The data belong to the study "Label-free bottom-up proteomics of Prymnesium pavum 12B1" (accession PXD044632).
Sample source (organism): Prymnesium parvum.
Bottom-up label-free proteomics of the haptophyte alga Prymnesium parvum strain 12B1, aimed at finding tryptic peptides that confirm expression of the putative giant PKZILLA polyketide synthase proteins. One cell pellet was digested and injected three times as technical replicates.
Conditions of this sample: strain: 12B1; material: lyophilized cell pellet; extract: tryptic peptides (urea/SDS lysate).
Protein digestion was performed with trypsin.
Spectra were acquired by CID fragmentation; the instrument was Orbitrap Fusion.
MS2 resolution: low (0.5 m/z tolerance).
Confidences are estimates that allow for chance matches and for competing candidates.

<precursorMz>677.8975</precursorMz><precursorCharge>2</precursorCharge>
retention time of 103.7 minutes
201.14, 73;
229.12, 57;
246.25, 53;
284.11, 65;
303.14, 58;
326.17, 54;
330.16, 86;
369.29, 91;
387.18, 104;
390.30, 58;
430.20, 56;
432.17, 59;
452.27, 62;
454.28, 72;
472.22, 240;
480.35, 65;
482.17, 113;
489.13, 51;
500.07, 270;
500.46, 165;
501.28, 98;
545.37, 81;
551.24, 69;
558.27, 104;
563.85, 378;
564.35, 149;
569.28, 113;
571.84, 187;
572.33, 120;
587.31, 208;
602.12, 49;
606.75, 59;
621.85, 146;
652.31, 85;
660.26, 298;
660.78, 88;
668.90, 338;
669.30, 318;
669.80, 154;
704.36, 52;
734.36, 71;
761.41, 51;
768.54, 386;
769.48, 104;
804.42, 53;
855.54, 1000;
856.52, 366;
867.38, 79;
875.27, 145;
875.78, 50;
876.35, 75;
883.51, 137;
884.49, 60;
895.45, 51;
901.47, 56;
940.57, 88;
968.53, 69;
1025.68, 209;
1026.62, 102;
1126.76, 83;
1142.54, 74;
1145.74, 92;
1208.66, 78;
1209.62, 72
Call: DLTGLSPLQLAVK
Confidence in the match: confident, 99%
Modified residues: none
Chemical formula: C61H107N15O19
Monoisotopic mass: 1353.7868 Da
Share of listed intensity explained: 54%
Cleavages seen: 9 of 12
From protein: Ion transport domain-containing protein (AB1Y20_005058, A0AB34J363)
Protein positions: 313-325
Organism: Prymnesium parvum
Measured neutral mass: 1353.780 Da
Interpreted peaks:
201.14, 73 <a2>;
229.12, 57 <?>;
246.25, 53 <y2>;
284.11, 65 <?>;
303.14, 58 <?>;
326.17, 54 <?>;
330.16, 86 <b3>;
369.29, 91 <b4-H2O>;
387.18, 104 <b4>;
390.30, 58 <?>;
430.20, 56 <y4>;
432.17, 59 <?>;
452.27, 62 <?>;
454.28, 72 <?>;
472.22, 240 <a5>;
480.35, 65 <?>;
482.17, 113 <b5-H2O>;
489.13, 51 <?>;
500.07, 270 <?>;
500.46, 165 <b5>;
501.28, 98 <?>;
545.37, 81 <?>;
551.24, 69 <?>;
558.27, 104 <y5>;
563.85, 378 <y11^2+>;
564.35, 149 <?>;
569.28, 113 <b6-H2O>;
571.84, 187 <?>;
572.33, 120 <?>;
587.31, 208 <b6>;
602.12, 49 <?>;
606.75, 59 <?>;
621.85, 146 <?>;
652.31, 85 <?>;
660.26, 298 <?>;
660.78, 88 <?>;
668.90, 338 <p-H2O^2+>;
669.30, 318 <?>;
669.80, 154 <?>;
704.36, 52 <?>;
734.36, 71 <?>;
761.41, 51 <?>;
768.54, 386 <y7>;
769.48, 104 <y7 isotope>;
804.42, 53 <?>;
855.54, 1000 <y8>;
856.52, 366 <y8 isotope>;
867.38, 79 <?>;
875.27, 145 <?>;
875.78, 50 <?>;
876.35, 75 <?>;
883.51, 137 <?>;
884.49, 60 <?>;
895.45, 51 <?>;
901.47, 56 <?>;
940.57, 88 <?>;
968.53, 69 <y9>;
1025.68, 209 <y10>;
1026.62, 102 <y10 isotope>;
1126.76, 83 <y11>;
1142.54, 74 <?>;
1145.74, 92 <?>;
1208.66, 78 <b12>;
1209.62, 72 <b12 isotope>